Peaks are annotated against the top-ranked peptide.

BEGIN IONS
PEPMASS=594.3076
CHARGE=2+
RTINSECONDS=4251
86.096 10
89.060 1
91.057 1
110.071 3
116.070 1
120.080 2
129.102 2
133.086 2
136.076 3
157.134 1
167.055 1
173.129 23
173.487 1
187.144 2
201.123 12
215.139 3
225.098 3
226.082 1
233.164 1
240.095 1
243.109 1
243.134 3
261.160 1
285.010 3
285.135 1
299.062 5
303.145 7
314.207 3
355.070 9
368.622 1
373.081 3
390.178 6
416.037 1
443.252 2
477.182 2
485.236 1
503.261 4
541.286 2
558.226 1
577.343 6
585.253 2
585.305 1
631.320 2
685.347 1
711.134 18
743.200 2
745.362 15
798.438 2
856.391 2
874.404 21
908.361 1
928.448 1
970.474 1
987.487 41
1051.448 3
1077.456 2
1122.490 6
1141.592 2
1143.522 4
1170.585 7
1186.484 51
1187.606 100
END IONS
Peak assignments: y2 +HF = 303.145 | y3 +S = 390.178 | y4 +I = 503.261 | y5 +Q = 631.320 | y6 +N = 745.362 | y7 +E = 874.404 | y8 +L = 987.487 | b2 +SL = 201.123 | b3 +L = 314.207 | b4 +E = 443.252 | b6 +NQ = 685.347 | b7 +I = 798.438 | y2-H2O = 285.135 | y7-H2O = 856.391 | a2 = 173.129 | precursor-H2O²⁺ = 585.305 | precursor = 1187.606 | internal-LENQ = 485.236 | L/I immonium = 86.096 | H immonium = 110.071 | F immonium = 120.080
Peptide matches:
1. SLLENQISHF	high, 99%
Mods: none | Molecular formula: C53H82N14O17 | Mass error: +2.0 ppm | Explained intensity: 61% | Cleavages seen: 7 of 9 | Protein's organism: Homo sapiens | Neutral mass: 1186.601 Da

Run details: Source species: Homo sapiens. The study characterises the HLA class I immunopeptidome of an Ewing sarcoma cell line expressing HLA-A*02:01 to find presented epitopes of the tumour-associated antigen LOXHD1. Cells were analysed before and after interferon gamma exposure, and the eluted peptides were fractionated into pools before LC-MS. Conditions of this sample: run type: fraction series; strain: SK-N-MC expressing HLA-A*02:01; material: cells; health: Ewing sarcoma; treatment: untreated; extract: HLA class I peptides (bb7.2 immunoprecipitation); fraction: 5. Digestion: none; peptides measured without protease treatment. The mass spectrometer was Orbitrap Fusion.